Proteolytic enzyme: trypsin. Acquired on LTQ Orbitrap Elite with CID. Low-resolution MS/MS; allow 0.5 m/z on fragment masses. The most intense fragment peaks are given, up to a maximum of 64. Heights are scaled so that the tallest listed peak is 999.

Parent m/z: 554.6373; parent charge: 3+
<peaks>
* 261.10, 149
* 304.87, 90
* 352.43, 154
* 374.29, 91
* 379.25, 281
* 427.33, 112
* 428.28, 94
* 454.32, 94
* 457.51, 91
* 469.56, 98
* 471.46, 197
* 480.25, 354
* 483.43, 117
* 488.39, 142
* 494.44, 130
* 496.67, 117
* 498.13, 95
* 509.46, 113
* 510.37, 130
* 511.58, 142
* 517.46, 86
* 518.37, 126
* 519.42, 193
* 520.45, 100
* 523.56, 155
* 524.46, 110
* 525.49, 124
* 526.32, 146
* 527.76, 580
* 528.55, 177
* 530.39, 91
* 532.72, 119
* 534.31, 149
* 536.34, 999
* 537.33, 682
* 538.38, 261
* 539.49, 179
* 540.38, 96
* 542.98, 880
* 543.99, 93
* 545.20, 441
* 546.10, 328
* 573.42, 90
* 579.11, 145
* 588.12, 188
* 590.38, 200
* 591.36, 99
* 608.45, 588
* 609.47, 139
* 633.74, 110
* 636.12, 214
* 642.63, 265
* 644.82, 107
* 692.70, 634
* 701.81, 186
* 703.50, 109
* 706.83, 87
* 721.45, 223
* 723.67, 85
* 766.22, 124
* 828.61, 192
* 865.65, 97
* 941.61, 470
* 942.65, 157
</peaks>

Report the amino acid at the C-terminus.
R (arginine).

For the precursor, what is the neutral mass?
1660.890 Da, from (m/z − 1.00728) × 3.

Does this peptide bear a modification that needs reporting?
No.

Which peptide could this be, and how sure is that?
IFLNGPGEILQTFGR - very strong

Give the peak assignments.
b(2)+ = 261.10; b(3)+ = 374.29; y(3)+ = 379.25; b(9)++ or b(4)-NH3+ = 471.46; y(4)+ = 480.25; b(4)+ = 488.39; b(10)++ = 527.76; b(5)+ = 545.20; y(11)++ = 588.12; y(5)-H2O+ = 590.38; y(5)-H2O+ 13C = 591.36; y(5)+ = 608.45; y(5)+ 13C = 609.47; b(12)++ or b(6)+ = 642.63; y(12)++ = 644.82; y(6)-H2O+ = 703.50; y(6)+ = 721.45; b(8)+ = 828.61; b(9)+ = 941.61; b(9)+ 13C = 942.65